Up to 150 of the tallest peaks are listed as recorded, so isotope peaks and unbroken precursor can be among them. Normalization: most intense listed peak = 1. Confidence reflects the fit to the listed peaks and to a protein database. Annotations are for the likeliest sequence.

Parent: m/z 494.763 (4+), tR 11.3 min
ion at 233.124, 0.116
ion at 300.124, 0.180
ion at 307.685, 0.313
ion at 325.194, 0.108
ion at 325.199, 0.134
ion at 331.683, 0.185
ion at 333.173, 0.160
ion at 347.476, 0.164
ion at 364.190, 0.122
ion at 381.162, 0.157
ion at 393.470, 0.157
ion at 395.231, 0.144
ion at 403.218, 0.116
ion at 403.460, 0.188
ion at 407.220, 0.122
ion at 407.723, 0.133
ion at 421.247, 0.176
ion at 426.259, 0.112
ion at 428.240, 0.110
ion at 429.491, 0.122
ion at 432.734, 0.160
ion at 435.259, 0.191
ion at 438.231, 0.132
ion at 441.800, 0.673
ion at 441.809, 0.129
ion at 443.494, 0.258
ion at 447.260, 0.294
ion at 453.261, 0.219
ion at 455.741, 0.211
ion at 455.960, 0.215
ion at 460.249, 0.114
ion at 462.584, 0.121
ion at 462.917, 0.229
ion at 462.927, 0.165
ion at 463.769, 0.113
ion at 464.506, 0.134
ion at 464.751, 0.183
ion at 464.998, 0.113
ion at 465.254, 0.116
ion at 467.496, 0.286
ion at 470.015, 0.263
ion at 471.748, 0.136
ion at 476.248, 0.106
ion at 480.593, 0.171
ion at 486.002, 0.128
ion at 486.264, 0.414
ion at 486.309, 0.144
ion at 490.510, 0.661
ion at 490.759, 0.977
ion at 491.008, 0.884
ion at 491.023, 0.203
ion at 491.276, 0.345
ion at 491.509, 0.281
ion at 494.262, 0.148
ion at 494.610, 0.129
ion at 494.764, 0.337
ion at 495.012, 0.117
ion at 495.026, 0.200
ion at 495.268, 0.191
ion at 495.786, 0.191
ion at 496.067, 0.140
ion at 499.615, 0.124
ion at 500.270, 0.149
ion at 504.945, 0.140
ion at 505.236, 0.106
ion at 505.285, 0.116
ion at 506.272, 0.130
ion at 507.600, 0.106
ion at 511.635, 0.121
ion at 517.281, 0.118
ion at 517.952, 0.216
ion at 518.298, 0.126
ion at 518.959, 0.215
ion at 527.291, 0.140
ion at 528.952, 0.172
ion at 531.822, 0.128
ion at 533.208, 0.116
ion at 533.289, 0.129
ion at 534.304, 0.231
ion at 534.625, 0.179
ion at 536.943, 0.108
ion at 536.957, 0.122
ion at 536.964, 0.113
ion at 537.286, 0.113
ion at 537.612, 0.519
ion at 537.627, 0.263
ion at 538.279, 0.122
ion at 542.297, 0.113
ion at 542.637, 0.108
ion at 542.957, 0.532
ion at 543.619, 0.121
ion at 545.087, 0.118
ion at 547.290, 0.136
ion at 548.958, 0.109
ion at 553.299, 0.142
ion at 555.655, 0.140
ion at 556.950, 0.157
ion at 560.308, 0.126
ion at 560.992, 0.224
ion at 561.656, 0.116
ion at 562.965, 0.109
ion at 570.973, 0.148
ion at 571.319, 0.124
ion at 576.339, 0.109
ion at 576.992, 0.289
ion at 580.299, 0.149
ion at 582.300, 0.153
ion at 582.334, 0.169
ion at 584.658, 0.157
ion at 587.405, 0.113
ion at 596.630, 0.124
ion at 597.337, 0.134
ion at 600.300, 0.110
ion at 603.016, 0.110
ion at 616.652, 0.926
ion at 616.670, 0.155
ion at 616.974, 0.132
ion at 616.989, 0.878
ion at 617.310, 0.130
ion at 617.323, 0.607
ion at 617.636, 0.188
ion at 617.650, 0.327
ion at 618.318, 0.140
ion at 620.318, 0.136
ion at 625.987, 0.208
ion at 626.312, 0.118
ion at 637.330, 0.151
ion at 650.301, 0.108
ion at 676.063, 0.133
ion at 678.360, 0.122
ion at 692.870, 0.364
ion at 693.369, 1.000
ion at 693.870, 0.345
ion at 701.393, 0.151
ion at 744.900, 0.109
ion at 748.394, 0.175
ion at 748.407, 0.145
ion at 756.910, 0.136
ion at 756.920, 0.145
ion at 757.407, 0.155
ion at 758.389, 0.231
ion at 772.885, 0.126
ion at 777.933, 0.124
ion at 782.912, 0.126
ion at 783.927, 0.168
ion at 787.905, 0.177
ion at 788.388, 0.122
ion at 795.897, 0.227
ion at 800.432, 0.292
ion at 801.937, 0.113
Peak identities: y7 at 693.369, precursor-NH3^4+ isotope at 490.759, y17^3+ at 616.652, precursor-NH3^4+ 2nd isotope at 491.008, y17^3+ isotope at 616.989, precursor-NH3^4+ at 490.510, y17^3+ 2nd isotope at 617.323, internal TRID at 486.264, b12^2+ at 692.870, precursor^4+ at 494.764, b5^2+ at 307.685, y15^2+ at 795.897, b8-H2O^2+ at 455.741, b8^2+ at 464.751, y4 at 333.173, b13-NH3^2+ at 748.407, b13^2+ at 756.920, b13^3+ at 504.945, b5-NH3 at 597.337, b7^2+ at 407.723, precursor^4+ isotope at 495.012, b8^2+ isotope at 465.254, b13^3+ isotope at 505.285
Assignment: KTRIDEANQRATKMLGSG
Confidence: 98%
Elemental formula: C80H142N28O28S | Intensity explained: 30% | Bonds covered: 9 of 17 | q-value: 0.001 | Species: Mus musculus | Measured neutral mass: 1975.023 Da | Stretches of unproven order: T2-R3, I4-D5, E6-A7, Q9-A11, L15-G18

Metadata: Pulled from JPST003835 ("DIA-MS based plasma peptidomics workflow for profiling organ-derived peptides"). Species: Mus musculus. Experimental condition: material: hippocampus; extract: endogenous peptide extract. The spectra come from peptides that were not subjected to protease digestion. Spectra were acquired on timsTOF HT.